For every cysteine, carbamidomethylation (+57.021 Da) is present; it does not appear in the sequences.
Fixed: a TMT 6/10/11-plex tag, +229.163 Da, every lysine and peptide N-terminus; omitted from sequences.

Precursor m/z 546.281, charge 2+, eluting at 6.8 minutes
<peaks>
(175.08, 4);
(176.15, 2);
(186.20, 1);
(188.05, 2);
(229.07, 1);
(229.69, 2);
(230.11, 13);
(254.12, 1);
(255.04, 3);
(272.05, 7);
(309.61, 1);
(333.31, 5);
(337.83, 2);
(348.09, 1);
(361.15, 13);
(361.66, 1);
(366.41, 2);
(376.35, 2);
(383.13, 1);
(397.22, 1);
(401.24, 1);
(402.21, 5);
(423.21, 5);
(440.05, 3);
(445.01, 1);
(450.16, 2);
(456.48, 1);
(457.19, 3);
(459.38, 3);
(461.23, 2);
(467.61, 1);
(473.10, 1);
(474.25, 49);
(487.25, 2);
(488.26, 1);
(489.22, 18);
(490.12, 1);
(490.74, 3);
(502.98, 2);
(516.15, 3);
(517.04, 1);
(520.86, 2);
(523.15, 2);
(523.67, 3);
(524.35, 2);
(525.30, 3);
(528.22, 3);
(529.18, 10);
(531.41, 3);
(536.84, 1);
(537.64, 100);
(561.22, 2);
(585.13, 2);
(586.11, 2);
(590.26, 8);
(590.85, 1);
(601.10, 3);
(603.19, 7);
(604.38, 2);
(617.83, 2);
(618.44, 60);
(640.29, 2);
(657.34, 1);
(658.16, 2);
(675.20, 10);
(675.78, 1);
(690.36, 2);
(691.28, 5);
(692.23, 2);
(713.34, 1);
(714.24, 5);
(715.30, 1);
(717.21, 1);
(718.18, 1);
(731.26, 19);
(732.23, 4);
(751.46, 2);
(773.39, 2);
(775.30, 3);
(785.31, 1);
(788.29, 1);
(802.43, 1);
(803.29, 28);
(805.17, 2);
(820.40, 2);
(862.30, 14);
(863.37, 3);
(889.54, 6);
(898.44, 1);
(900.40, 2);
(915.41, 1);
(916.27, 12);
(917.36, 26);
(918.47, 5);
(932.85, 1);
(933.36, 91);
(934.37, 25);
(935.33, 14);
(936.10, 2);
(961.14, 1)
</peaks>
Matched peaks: y1 at 175.08 | y4 at 474.25 | y5 at 603.19 | y6 at 731.26 | b1 at 361.15 | b2 at 489.22 | b3 at 618.44 | b4 at 675.20 | b5 at 803.29 | b6 at 917.36 | y2-NH3 at 272.05 | y4-NH3 at 457.19 | y6-NH3 at 714.24 | b6-NH3 at 900.40 | a3 at 590.26 | a5 at 775.30 | parent-H2O^2+ at 537.64 | b2 M+1 at 490.12 | y5 M+1 at 604.38 | y6-NH3 M+1 at 715.30 | y6 M+1 at 732.23 | b6 M+1 at 918.47
Assignment: MQEGQNR
Probability: 99%
Mods: only the fixed ones
Chemical formula: C40[13C]4H75N14[15N]O15S
Monoisotopic mass: 1090.5392 Da
Matched intensity: 54%
Backbone bonds with an ion: 6 of 6
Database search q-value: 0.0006
Organism: Escherichia coli
Stretches of unproven order: none

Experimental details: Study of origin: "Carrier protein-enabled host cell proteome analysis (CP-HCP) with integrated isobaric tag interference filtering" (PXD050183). Taxonomy: Escherichia coli. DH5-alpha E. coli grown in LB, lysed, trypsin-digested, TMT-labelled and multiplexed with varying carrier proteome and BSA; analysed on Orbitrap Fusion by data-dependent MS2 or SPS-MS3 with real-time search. Sample conditions: strain: DH5-alpha; material: cell lysate digest; medium: LB broth. Digestion of the proteins employed trypsin. Recorded with CID fragmentation (instrument: Orbitrap Fusion). The fragment scans are low resolution (about ±0.5 m/z).